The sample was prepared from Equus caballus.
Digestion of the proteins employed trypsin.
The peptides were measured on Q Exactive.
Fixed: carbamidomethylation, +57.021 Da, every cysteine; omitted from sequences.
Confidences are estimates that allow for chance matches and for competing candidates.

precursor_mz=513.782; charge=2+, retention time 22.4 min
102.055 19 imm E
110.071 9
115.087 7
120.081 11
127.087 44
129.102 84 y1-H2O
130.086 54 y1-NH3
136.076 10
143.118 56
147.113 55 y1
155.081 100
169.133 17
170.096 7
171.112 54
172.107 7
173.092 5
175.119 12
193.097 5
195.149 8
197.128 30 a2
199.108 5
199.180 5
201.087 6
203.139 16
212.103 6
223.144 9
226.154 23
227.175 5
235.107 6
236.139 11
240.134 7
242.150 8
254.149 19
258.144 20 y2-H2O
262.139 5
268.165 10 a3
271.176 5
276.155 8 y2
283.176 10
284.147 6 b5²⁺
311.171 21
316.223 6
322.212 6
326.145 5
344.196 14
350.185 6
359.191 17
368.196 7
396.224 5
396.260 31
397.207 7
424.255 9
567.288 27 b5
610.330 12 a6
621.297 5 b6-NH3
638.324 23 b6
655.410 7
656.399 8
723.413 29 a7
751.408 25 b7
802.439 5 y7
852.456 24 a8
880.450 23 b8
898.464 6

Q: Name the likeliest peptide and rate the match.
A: [-17.0265]-QLADRALEK
Confidence: 98%
Not ruled out: none in contention

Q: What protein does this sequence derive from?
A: Histidine-rich glycoprotein (hrg, A0A915VF08), residues 159 to 167.

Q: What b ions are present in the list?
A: b5, b6, b7 and b8.